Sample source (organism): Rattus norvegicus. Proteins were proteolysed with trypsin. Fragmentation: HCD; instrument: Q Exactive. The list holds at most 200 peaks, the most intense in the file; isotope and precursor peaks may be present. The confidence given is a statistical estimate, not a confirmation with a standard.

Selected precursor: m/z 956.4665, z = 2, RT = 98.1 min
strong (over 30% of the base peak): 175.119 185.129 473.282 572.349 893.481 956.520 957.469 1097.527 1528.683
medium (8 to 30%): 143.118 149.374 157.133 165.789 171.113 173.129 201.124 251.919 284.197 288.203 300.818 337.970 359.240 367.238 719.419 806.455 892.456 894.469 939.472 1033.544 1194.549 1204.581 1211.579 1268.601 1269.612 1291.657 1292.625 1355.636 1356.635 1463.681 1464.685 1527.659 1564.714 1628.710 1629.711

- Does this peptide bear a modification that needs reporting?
  Yes, the peptide bears oxidation on M11.

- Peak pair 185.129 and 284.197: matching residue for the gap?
  The separation is 99.068, consistent with valine (V) at residue mass 99.068.

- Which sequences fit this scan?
  IAVTGDSGNGM(ox)SSFVNALR, probability 0.99

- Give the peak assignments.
  AV-CO internal at 143.12 | a2 at 157.13 | AV internal at 171.11 | VT-CO internal at 173.13 | y1 at 175.12 | b2 at 185.13 | VT internal at 201.12 | b3 at 284.20 | y2 at 288.20 | y3 at 359.24 | b4-H2O at 367.24 | y4 at 473.28 | y5 at 572.35 | y6 at 719.42 | y7 at 806.46 | y8 at 893.48 | y10-CH4SO at 1033.54 | y10 at 1097.53 | y11-NH3 at 1194.55 | y11 at 1211.58 | y12 at 1268.60 | y12 M+1 at 1269.61 | y13 at 1355.64 | y13 M+1 at 1356.64 | y15-CH4SO at 1463.68 | y15-CH4SO M+1 at 1464.69 | y15 at 1527.66 | y16 at 1628.71 | y16 M+1 at 1629.71

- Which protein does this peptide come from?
  Ac2-233 (Igtp, Q7TPJ1), residues 596 to 614 (other genes whose proteins hold it: 1).

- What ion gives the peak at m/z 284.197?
  The m/z 284.197 peak is b3, meaning the first 3 residues (IAV), charge 1+.

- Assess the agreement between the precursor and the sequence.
  Error +1.5 ppm vs. calculated m/z 956.4651.

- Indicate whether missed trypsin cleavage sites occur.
  No missed sites.